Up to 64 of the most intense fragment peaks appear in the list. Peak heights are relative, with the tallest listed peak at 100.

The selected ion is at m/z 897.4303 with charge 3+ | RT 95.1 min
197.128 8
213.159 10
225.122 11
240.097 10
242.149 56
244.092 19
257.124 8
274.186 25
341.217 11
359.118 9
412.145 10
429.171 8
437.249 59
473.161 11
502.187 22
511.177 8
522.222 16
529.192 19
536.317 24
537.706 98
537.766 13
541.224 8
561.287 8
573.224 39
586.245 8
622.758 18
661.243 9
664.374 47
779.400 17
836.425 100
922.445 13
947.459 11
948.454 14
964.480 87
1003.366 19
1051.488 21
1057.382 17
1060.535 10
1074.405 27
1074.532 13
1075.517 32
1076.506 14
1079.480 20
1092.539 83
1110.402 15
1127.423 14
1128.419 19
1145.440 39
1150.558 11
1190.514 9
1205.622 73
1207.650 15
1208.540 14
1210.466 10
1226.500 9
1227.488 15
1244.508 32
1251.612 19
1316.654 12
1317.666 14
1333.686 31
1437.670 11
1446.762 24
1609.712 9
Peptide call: TGSDNADNGGNAAVLQLQQGDQVYVR (confidence 99%)
Mods: none | Molecular formula: C110H176N36O43 | Monoisotopic mass: 2689.2692 Da | Precursor error: -0.0 ppm | Bonds covered: 15 of 25 | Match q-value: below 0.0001 | From protein: Complement C1q-like protein 4 (LOC115589661, A0A671VX03) | Position in protein: 91-116 | Species: Sparus aurata
Fragment assignments: 836.425 = y7, 964.480 = y8, 1092.539 = y9, 1205.622 = y10, 437.249 = y3, 242.149 = internal LQ, 664.374 = y5, 1145.440 = b13, 1244.508 = b14, 1075.517 = y9-NH3, 1333.686 = y11, 1074.405 = b12, 274.186 = y2, 1446.762 = y12, 536.317 = y4, 529.192 = b6-NH3, 1003.366 = b11, 1128.419 = b13-NH3, 244.092 = internal DQ, 1057.382 = b12-NH3, 779.400 = y6, 1227.488 = b14-NH3, 1127.423 = b13-H2O, 1317.666 = y11-NH3 13C, 1074.532 = y9-H2O, 537.766 = y9-H2O^2, 1316.654 = y11-NH3, 947.459 = y8-NH3, 341.217 = internal VLQ, 213.159 = internal VL, 1226.500 = b14-H2O, 661.243 = b7, 257.124 = internal QQ, 429.171 = internal QQGD

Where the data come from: The sample is from Sparus aurata. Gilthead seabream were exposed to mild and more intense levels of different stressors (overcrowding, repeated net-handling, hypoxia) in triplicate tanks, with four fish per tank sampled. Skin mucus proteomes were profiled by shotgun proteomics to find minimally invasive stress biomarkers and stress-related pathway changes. Proteolysis: trypsin. The experiment used Q Exactive as its mass spectrometer.